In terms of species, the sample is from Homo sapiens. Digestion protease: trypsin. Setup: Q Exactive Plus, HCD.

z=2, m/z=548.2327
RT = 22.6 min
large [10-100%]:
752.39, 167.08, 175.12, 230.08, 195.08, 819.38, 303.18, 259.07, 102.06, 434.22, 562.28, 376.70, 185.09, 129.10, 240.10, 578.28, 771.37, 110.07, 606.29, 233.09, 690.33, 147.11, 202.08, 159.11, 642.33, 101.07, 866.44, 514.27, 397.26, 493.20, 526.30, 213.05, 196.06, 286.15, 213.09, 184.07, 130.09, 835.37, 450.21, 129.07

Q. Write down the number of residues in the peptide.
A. 8 residues in total.

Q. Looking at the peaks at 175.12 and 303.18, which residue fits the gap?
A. It works out to 128.06, which fits glutamine (Q) (residue mass 128.06).

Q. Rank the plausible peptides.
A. EM(+15.99)EQQMQR - 0.99

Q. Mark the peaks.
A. imm(Q) 101.07; a1 102.06; y1 175.12; b2-CH4SO 213.09; b2-H2O 259.07; y2-NH3 286.15; y2 303.18; y3 434.22; y4 562.28; y5 690.33; y6 819.38
Further peaks fit a co-eluting peptide: NDNPEEHLK, charge 2, m/z 548.26; its peaks: y1 147.11; b2 230.08; y3 397.26; y4 526.30; y6 752.39; y7 866.44